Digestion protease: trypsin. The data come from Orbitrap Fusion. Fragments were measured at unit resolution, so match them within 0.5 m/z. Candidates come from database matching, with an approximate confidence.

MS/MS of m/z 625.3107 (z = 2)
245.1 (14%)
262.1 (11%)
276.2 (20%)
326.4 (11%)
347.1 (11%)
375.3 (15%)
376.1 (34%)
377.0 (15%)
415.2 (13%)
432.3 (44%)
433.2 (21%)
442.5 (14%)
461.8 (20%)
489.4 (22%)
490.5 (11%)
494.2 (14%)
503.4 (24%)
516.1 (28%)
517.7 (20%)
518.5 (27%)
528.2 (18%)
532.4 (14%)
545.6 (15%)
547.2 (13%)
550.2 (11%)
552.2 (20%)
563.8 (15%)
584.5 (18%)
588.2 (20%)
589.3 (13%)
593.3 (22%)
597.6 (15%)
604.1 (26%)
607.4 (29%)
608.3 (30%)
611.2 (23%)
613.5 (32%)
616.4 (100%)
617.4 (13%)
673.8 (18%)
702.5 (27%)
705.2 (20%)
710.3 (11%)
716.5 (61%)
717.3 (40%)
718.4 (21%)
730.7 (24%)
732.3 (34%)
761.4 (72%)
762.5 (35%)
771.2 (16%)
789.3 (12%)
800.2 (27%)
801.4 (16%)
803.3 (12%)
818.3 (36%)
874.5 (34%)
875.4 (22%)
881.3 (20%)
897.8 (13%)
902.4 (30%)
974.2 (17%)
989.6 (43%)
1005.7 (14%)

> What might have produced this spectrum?
DEMIDTIGVTR
Confidence: 99%

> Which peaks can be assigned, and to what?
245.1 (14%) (b2)
262.1 (11%) (?)
276.2 (20%) (y2)
326.4 (11%) (?)
347.1 (11%) (?)
375.3 (15%) (y3)
376.1 (34%) (b3)
377.0 (15%) (?)
415.2 (13%) (y4-NH3)
432.3 (44%) (y4)
433.2 (21%) (?)
442.5 (14%) (?)
461.8 (20%) (?)
489.4 (22%) (?)
490.5 (11%) (?)
494.2 (14%) (?)
503.4 (24%) (y9++)
516.1 (28%) (?)
517.7 (20%) (?)
518.5 (27%) (?)
528.2 (18%) (?)
532.4 (14%) (?)
545.6 (15%) (?)
547.2 (13%) (?)
550.2 (11%) (?)
552.2 (20%) (?)
563.8 (15%) (?)
584.5 (18%) (?)
588.2 (20%) (?)
589.3 (13%) (?)
593.3 (22%) (?)
597.6 (15%) (?)
604.1 (26%) (?)
607.4 (29%) (?)
608.3 (30%) (?)
611.2 (23%) (?)
613.5 (32%) (?)
616.4 (100%) (parent-H2O++)
617.4 (13%) (?)
673.8 (18%) (?)
702.5 (27%) (?)
705.2 (20%) (b6)
710.3 (11%) (?)
716.5 (61%) (?)
717.3 (40%) (?)
718.4 (21%) (?)
730.7 (24%) (?)
732.3 (34%) (?)
761.4 (72%) (y7)
762.5 (35%) (y7 isotope)
771.2 (16%) (?)
789.3 (12%) (?)
800.2 (27%) (?)
801.4 (16%) (?)
803.3 (12%) (?)
818.3 (36%) (b7)
874.5 (34%) (y8)
875.4 (22%) (?)
881.3 (20%) (?)
897.8 (13%) (?)
902.4 (30%) (?)
974.2 (17%) (?)
989.6 (43%) (?)
1005.7 (14%) (?)